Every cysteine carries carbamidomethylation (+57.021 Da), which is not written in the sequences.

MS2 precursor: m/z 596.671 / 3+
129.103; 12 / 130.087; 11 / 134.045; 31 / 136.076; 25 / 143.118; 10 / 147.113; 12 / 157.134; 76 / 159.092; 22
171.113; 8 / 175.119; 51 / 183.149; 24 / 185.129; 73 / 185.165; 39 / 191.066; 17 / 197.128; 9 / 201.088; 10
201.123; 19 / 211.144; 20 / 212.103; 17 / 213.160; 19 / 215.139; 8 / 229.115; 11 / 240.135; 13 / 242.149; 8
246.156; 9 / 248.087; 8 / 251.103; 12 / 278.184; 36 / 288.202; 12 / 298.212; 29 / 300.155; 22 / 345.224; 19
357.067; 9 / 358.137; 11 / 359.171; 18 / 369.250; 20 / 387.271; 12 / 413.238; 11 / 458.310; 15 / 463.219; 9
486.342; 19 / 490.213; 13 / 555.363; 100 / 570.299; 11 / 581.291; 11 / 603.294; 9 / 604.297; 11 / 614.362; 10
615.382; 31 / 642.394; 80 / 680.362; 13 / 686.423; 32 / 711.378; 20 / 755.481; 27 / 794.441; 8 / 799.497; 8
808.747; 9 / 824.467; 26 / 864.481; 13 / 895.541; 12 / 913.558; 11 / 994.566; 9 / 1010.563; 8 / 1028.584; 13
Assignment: ALIALDYDGTLSPIVAR (prob. 0.99)
Formula: C81H134N20O25 | Calculated monoisotopic mass: 1786.9829 Da | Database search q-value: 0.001 | Protein match: Trehalose 6-phosphate phosphatase (otsB, Q0RB68) | Measured neutral mass: 1786.991 Da | Order not shown by the fragments: A1-L2, L5-Y7, D8-T10
Fragment assignments:
| m/z | ion |
|---|---|
| 136.076 | Y immonium |
| 143.118 | internal-VA-CO |
| 157.134 | a2 |
| 171.113 | internal-VA |
| 175.119 | y1 |
| 183.149 | internal-PI-CO |
| 185.129 | b2 |
| 185.165 | internal-IV-CO |
| 197.128 | internal-TL-H2O |
| 201.123 | internal-LS |
| 211.144 | internal-PI |
| 213.160 | internal-IV |
| 215.139 | internal-TL |
| 246.156 | y2 |
| 278.184 | y5++ |
| 298.212 | b3 |
| 300.155 | internal-ALD |
| 345.224 | y3 |
| 369.250 | b4 |
| 413.238 | internal-IALD |
| 458.310 | y4 |
| 463.219 | internal-ALDY |
| 555.363 | y5 |
| 642.394 | y6 |
| 755.481 | y7 |
| 895.541 | y9-H2O |
| 1010.563 | y10-H2O |
| 1028.584 | y10 |

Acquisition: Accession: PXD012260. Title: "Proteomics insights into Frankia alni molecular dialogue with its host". Sample from Frankia alni ACN14a. Sample details: strain: ACN14a. The digestion used trypsin. Data were collected on Q Exactive.